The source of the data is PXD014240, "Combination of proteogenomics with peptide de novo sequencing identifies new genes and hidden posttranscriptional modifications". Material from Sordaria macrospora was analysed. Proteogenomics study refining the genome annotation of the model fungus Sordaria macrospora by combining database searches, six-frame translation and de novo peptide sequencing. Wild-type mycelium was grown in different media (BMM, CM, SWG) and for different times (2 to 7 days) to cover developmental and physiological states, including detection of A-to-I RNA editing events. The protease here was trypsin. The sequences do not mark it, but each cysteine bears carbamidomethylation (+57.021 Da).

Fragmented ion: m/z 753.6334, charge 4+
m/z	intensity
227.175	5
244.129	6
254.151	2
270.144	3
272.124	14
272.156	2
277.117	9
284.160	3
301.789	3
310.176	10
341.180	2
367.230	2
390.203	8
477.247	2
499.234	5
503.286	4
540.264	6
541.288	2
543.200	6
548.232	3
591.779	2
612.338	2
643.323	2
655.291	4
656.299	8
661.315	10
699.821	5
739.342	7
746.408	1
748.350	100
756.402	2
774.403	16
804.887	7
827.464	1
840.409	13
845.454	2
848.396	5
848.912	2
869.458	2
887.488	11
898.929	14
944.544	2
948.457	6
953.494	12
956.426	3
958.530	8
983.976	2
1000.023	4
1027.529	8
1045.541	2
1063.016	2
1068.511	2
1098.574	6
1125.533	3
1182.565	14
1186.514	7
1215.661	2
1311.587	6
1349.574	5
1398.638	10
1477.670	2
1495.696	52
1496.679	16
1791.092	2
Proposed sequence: DGVFELLIASAVTSIPSEGGDIGKDTEYK, 99%
Precursor mass error: +0.7 ppm | Explained intensity: 86% | Protein: Dipeptidyl peptidase 3 (SMACR_04358, A0A8S9A2N1) | Location: 268-296 | Organism: Sordaria macrospora | Observed mass: 3010.504 Da
What each peak is:
227.18: LL internal
244.13: a3
272.12: b3
277.12: FE internal
310.18: y2
390.20: FEL internal
477.25: y8^2
499.23: y14^3
503.29: FELL internal
540.26: y4
543.20: PSEGGD internal
548.23: b5
591.78: y11^2
655.29: y5
656.30: y12^2
661.32: b6
699.82: y13^2
739.34: y14-H2O^2
746.41: a7
748.35: y14^2
756.40: b7-H2O
774.40: b7
804.89: y15^2
840.41: y7
848.40: y16^2
887.49: b8
898.93: y17^2
948.46: y18^2
953.49: y8
958.53: b9
983.98: y19^2
1027.53: b10-H2O
1045.54: b10
1063.02: y21^2
1068.51: y9
1098.57: b11-H2O
1125.53: y10
1182.57: y11
1215.66: b12
1311.59: y12
1398.64: y13
1477.67: y14-H2O
1495.70: y14